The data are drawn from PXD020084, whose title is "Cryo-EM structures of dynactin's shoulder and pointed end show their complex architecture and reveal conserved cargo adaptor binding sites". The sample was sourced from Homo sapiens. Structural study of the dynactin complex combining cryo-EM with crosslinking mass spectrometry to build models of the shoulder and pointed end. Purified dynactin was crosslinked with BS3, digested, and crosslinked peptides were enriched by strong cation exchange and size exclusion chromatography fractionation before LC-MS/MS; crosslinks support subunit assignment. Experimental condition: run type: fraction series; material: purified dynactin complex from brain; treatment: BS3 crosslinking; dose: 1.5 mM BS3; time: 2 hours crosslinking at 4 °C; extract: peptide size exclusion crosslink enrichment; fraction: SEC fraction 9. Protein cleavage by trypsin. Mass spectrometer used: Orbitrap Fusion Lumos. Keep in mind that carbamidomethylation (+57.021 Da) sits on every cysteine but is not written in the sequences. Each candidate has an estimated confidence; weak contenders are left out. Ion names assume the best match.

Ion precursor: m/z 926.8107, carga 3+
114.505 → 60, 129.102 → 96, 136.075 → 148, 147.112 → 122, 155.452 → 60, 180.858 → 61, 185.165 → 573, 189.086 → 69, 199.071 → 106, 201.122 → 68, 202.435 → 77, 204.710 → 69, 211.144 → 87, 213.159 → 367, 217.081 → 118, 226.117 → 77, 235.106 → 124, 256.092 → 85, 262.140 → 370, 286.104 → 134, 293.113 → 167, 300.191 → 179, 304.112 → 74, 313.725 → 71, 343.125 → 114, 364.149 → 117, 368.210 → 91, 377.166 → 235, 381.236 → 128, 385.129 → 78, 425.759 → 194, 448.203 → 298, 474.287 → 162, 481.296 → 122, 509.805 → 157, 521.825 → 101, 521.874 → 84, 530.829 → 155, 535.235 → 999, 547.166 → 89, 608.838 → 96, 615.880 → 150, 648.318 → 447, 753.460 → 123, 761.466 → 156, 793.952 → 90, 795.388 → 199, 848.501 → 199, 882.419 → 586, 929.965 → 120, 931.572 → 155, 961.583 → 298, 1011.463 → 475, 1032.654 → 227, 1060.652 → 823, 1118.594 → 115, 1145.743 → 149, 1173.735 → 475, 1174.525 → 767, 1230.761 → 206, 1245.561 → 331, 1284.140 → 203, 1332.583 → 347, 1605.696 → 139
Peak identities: 129.102 is y1-H2O | 136.075 is imm Y | 147.112 is y1 | 185.165 is a2 | 189.086 is y3 2+ | 199.071 is internal SE-H2O | 201.122 is internal LS | 211.144 is internal PL | 213.159 is b2 | 217.081 is internal SE | 235.106 is internal AY | 262.140 is y2 | 286.104 is internal SES-H2O | 293.113 is internal YE | 300.191 is b3 | 304.112 is internal SES | 364.149 is internal AYE | 377.166 is y3 | 425.759 is b8 2+ | 448.203 is y4 | 474.287 is b9 2+ | 521.825 is b10-H2O 2+ | 530.829 is b10 2+ | 535.235 is y5 | 615.880 is b12 2+ | 648.318 is y6 | 753.460 is b7 | 793.952 is b16-H2O 2+ | 795.388 is y7 | 882.419 is y8 | 1011.463 is y9 | 1032.654 is a10 | 1060.652 is b10 | 1145.743 is a11 | 1173.735 is b11 | 1174.525 is y10 | 1230.761 is b12 | 1245.561 is y11 | 1332.583 is y12 | 1605.696 is y15
Peptide matches:
#1 VLSPLRSPPLIGSESAYESFLSADDK 99%
Modified residues: none; Mass error: -0.7 ppm; Explained intensity: 79%; Bond coverage: 20 of 25; Source protein: Microtubule-associated protein 1B (MAP1B, P46821); Protein positions: 1394-1419; Stretches of unproven order: V1-L2, P4-S7, S13-E14